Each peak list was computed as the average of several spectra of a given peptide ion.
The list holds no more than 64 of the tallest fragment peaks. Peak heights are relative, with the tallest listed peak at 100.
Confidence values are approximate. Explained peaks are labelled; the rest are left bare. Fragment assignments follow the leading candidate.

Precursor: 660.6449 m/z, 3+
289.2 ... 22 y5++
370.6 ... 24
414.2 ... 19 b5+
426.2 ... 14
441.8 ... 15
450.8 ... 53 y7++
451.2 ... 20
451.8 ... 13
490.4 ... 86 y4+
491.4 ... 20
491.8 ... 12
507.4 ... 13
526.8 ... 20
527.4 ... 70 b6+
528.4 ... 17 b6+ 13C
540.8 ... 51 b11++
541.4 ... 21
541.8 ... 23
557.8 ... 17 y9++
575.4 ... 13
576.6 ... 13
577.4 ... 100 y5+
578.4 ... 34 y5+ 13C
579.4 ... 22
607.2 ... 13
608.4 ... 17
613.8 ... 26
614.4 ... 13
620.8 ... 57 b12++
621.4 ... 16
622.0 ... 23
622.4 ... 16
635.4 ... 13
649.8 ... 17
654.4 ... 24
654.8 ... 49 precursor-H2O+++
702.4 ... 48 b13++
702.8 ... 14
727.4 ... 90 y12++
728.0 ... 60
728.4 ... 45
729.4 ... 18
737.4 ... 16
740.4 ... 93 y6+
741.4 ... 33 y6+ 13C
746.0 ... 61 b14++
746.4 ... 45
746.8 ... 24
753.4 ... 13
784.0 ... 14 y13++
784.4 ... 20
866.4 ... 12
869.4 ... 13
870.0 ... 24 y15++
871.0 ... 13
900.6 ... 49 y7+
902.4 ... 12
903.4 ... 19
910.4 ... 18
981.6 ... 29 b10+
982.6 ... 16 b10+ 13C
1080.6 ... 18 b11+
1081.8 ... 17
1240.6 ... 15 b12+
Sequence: AAVGDLPIEDVC(cam)YSPAM(ox)R
Confidence: confident, 99%
Mods: carbamidomethylation on C12 and oxidation on M17; Chemical formula: C84H134N22O29S2; Calculated monoisotopic mass: 1978.9128 Da; Explained intensity: 58%; Backbone bonds with an ion: 9 of 17

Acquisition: Sample organism: Danio rerio. Ion dissociation was performed by CID. Fragments were measured at unit resolution, so match them within 0.5 m/z.